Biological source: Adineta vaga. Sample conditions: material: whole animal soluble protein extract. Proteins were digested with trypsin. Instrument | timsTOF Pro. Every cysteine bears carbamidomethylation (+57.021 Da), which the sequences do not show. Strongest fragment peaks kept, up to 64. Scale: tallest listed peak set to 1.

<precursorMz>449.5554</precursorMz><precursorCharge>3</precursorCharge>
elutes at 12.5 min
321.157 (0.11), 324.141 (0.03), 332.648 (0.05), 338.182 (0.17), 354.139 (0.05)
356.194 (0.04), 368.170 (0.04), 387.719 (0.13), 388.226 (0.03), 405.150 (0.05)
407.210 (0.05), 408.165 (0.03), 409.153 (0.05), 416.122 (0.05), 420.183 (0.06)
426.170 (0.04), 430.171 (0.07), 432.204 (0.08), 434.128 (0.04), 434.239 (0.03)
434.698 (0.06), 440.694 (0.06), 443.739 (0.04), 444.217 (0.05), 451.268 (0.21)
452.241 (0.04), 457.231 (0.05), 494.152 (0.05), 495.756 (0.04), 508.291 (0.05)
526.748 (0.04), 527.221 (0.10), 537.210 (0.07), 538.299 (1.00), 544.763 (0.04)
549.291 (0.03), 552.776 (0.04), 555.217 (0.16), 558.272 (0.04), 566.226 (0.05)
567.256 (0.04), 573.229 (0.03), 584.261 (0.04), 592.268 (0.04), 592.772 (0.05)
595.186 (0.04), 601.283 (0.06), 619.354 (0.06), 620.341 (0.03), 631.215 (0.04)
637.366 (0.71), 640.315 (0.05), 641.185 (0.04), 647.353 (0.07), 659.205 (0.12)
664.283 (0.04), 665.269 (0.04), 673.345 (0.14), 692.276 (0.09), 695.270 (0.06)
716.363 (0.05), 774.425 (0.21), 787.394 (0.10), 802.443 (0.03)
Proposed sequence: QNNSEHVSLYR
Probability correct: 0.99
Modifications: none
Formula: C56H87N19O20
Precursor error: +5.1 ppm
Cleavages seen: 8 of 10
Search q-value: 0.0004
Peaks accounted for: 338.182: y2, 451.268: y3, 538.299: y4, 637.366: y5, 774.425: y6, 387.719: y6²⁺, 452.241: y7²⁺, 495.756: y8²⁺, 552.776: y9²⁺, 573.229: b5, 321.157: y2-NH3, 434.239: y3-NH3, 619.354: y5-H2O, 620.341: y5-NH3, 601.283: y10-NH3²⁺, 426.170: b4-H2O, 555.217: b5-H2O, 692.276: b6-H2O, 354.139: int(SEH)